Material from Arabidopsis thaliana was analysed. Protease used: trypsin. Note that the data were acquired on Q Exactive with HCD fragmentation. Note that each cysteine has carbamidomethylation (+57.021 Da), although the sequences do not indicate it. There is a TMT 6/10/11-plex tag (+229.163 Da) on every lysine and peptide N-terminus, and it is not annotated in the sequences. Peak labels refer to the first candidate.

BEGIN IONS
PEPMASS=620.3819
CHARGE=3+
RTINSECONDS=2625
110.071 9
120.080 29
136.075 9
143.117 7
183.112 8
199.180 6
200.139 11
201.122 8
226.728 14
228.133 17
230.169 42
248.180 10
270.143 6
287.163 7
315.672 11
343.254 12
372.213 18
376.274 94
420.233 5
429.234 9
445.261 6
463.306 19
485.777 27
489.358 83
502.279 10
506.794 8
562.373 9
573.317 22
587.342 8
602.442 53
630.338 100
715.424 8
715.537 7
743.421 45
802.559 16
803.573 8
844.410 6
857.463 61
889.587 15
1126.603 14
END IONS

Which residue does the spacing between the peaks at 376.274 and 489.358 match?
The two peaks differ by 113.084; this matches leucine or isoleucine (L/I), residue mass 113.084.

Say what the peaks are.
* 376.274 = y1 +K
* 489.358 = y2 +I
* 602.442 = y3 +L
* 802.559 = y5 +SL
* 889.587 = y6 +S
* 445.261 = b3 +SGA
* 502.279 = b4 +G
* 573.317 = b5 +A
* 630.338 = b6 +G
* 743.421 = b7 +I
* 857.463 = b8 +N
* 1126.603 = b11-18
* 715.424 = a7
* 183.112 = int(LS-18)
* 200.139 = int(IN-28)
* 201.122 = int(LS)
* 228.133 = int(IN)
* 230.169 = intact tag
* 803.573 = y5 iso1

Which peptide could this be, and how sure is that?
SGAGAGINLSSLLIK, probability 99%

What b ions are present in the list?
b3, b4, b5, b6, b7 and b8.

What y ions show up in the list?
y1, y2, y3, y5 and y6.

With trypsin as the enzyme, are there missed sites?
Missed cleavages: none.

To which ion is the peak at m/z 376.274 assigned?
For m/z 376.274, the assignment is y1: the last residue (K), charge 1+.